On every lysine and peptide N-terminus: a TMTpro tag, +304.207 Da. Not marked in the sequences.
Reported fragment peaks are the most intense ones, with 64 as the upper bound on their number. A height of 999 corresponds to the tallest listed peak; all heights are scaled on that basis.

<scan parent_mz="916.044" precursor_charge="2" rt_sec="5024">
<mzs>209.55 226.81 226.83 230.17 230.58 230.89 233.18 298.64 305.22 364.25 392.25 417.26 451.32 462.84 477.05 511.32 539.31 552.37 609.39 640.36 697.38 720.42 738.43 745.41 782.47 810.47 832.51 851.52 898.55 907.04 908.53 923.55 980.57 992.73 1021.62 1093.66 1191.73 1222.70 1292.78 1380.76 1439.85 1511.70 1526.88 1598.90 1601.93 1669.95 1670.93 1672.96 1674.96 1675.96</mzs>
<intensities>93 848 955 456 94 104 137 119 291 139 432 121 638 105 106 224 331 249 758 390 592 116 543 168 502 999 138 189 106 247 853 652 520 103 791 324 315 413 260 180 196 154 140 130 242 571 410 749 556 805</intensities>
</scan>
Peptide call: SFTGILGLEGTK
Probability: 0.99
Lower-ranked matches: none
PTMs: only the fixed ones | Bond coverage: 11 of 11 | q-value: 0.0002 | Protein: Geranyltranstransferase (yqiD, Q6MR95) | Residues whose order the peaks leave open: none
Peak assignments: 305.22 [whole tag] | 364.25 [a1] | 392.25 [b1] | 451.32 [y1] | 511.32 [y7^2+] | 539.31 [b2] | 552.37 [y2] | 609.39 [y3] | 640.36 [b3] | 697.38 [b4] | 720.42 [y11^2+] | 738.43 [y4] | 782.47 [a5] | 810.47 [b5] | 851.52 [y5] | 907.04 [p-H2O^2+] | 908.53 [y6] | 923.55 [b6] | 980.57 [b7] | 1021.62 [y7] | 1093.66 [b8] | 1191.73 [y9] | 1222.70 [b9] | 1292.78 [y10] | 1380.76 [b11] | 1439.85 [y11]

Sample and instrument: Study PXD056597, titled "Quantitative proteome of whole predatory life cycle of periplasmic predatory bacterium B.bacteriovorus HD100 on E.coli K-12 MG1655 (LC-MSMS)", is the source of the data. The origin of the sample is Bdellovibrio bacteriovorus HD100. Sample details: strain: HD100 and K-12 MG1655; material: cell pellet; genotype: wild type; medium: Ca/HEPES buffer. The enzyme used for digestion was trypsin. The instrument in this experiment was Orbitrap Fusion Lumos.